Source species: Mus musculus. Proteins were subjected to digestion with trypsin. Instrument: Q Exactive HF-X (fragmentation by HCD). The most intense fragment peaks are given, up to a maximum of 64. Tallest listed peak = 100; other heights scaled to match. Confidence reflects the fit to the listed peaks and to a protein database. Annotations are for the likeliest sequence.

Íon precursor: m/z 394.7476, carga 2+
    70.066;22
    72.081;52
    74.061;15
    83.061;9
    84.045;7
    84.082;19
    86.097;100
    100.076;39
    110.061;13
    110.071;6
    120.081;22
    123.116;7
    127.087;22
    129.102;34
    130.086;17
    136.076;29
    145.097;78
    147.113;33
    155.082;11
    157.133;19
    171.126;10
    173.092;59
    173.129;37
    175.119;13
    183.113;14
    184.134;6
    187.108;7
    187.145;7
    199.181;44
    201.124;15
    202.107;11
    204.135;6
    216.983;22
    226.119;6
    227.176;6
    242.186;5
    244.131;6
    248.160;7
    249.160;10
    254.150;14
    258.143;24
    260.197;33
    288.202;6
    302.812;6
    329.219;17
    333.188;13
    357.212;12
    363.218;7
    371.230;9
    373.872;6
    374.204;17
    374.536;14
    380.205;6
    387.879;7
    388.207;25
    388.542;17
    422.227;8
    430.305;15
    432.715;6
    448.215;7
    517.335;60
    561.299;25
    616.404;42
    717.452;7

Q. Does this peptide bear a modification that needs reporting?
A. None.

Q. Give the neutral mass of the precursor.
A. 787.481 Da, which is the difference m/z − 1.00728 multiplied by 2.

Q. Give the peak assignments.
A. [(72.081, "immonium V"), (74.061, "immonium T"), (84.082, "immonium K-NH3"), (86.097, "immonium L/I"), (129.102, "y1-H2O+"), (130.086, "y1-NH3+"), (145.097, "a2+"), (147.113, "y1+"), (155.082, "b2-H2O+"), (173.092, "b2+"), (173.129, "internal TV-CO"), (183.113, "internal TV-H2O"), (187.108, "internal VS"), (199.181, "internal LL-CO"), (201.124, "internal TV"), (226.119, "internal VSG-H2O"), (227.176, "internal LL"), (242.186, "y2-H2O+"), (244.131, "internal VSG"), (254.150, "b3-H2O+"), (258.143, "internal SGL"), (260.197, "y2+"), (357.212, "internal VSGL"), (371.230, "internal SGLL"), (430.305, "y4+"), (517.335, "y5+"), (616.404, "y6+"), (717.452, "y7+")]

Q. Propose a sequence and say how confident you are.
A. ATVSGLLK
Assignment confidence: 0.99

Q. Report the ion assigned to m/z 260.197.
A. The peak at m/z 260.197 belongs to y2+, i.e. the last 2 residues (LK), charge 1+.

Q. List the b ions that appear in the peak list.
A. b2.

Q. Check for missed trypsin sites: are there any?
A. No, none.

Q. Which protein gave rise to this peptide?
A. Myeloid-associated differentiation marker-like protein 2 (Myadml2, Q08AU7), residues 161 to 168 (other genes whose proteins hold it: 1).